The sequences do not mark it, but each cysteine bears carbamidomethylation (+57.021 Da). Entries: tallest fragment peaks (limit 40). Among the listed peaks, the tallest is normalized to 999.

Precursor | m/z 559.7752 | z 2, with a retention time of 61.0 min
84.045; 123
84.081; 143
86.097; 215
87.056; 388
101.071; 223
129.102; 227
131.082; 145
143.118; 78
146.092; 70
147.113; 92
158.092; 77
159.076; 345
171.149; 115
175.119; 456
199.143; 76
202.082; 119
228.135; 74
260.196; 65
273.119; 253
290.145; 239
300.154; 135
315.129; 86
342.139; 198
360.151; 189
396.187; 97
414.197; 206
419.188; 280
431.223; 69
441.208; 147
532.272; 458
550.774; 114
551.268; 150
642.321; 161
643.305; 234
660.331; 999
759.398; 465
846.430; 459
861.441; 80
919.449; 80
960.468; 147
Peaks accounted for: 84.045 = immonium E-18, 86.097 = immonium L/I, 87.056 = immonium N, 101.071 = immonium Q, 131.082 = a_2, 158.092 = y_1-17, 159.076 = b_2, 175.119 = y_1, 202.082 = int. NS, 228.135 = int. VQ, 273.119 = b_3, 290.145 = y_2, 342.139 = b_4-18, 360.151 = b_4, 419.188 = y_3, 441.208 = b_5-18, 532.272 = y_4, 550.774 = parent-18^2, 642.321 = y_5-18, 643.305 = y_5-17, 660.331 = y_5, 759.398 = y_6, 846.430 = y_7, 960.468 = y_8
Proposed sequence: TGNSVQLEDR
Estimated confidence: very high
Error: -0.5 ppm
Intensity explained: 79%
Bonds covered: 8 of 9
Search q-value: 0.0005
Precursor neutral mass: 1117.536 Da
Residues the ladder does not order: T1-G2

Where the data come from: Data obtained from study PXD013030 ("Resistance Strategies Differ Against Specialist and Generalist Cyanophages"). The sample: organism: Synechococcus; treatment: cyanophage infection. Proteins were digested with trypsin. The spectra come from Q Exactive, and fragmentation was by HCD.